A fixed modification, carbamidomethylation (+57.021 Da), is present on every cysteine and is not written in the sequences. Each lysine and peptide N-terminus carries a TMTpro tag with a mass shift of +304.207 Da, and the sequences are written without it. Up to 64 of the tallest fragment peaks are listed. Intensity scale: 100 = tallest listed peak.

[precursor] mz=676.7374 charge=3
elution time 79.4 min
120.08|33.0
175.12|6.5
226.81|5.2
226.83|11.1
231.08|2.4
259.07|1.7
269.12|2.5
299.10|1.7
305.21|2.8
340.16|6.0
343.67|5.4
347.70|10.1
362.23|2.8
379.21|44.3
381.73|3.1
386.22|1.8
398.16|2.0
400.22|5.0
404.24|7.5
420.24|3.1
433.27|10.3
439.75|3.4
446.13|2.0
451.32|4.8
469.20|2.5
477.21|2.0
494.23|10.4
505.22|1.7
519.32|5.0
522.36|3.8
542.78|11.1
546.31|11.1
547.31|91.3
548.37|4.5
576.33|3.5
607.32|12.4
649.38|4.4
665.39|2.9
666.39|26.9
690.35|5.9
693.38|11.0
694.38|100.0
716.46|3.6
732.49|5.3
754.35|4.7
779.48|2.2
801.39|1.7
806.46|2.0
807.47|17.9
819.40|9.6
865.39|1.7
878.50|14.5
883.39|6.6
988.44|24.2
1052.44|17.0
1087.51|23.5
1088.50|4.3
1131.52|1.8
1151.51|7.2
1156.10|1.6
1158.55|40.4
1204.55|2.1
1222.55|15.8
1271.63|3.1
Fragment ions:
305.21  intact tag
343.67  b3++
400.22  b4++
420.24  b1
451.32  y1
522.36  y2
542.78  b7++
732.49  y4
Best hit: N(+0.98)HEIIGDIVPLAK
ID confidence: possible
Neutral mass: 2027.190 Da

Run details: The digest was prepared with trypsin. Spectra were acquired on Orbitrap Fusion Lumos.